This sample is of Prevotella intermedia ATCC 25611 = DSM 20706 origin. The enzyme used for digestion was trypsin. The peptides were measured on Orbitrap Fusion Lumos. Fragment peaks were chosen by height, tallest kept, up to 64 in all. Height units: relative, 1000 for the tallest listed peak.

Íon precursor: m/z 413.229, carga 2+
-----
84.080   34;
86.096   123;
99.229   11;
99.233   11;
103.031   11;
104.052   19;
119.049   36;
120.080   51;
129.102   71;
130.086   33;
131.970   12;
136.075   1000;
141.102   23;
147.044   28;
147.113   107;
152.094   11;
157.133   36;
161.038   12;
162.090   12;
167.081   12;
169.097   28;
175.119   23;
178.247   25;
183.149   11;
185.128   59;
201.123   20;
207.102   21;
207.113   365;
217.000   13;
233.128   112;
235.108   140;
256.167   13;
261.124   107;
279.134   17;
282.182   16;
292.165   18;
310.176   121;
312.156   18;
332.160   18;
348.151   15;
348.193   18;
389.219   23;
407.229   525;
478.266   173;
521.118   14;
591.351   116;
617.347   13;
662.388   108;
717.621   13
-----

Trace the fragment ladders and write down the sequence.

The neutral mass is 824.443 Da for the 2+ precursor at m/z 413.229.

With water plus a proton (19.018) as the starting point, the y ladder from the C-terminus reads:
y1 147.113: +128.095 = K
y2 310.176: +163.063 = Y
y3 407.229: +97.053 = P
y4 478.266: +71.037 = A
y5 591.351: +113.085 = L/I
y6 662.388: +71.037 = A
From the final y ion to the full peptide (MH+): 163.06 = Y

Reading the b ions from the N-terminus, with a proton (1.007) as the start:
b2 235.108: +234.101 = a gap that fits A + Y, or F + S, or H + P (order open)
b3 348.193: +113.085 = L/I

The match is YAIAPYK (calculated mass 824.443 Da). These steps cannot tell L from I.

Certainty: 99%
Fragment matches: 136.075 [imm Y]; 407.229 [y3]; 207.113 [a2]; 478.266 [y4]; 235.108 [b2]; 86.096 [imm L/I]; 310.176 [y2]; 591.351 [y5]; 233.128 [internal PY-CO]; 662.388 [y6]; 261.124 [internal PY]; 147.113 [y1]; 129.102 [y1-H2O]; 185.128 [internal AI]; 157.133 [internal AI-CO]; 84.080 [imm K-NH3]; 130.086 [y1-NH3]; 169.097 [internal AP]; 389.219 [y3-H2O]; 141.102 [internal AP-CO]; 348.193 [b3]; 292.165 [y2-H2O]; 332.160 [internal APY]; 282.182 [internal IAP]; 256.167 [internal AIA]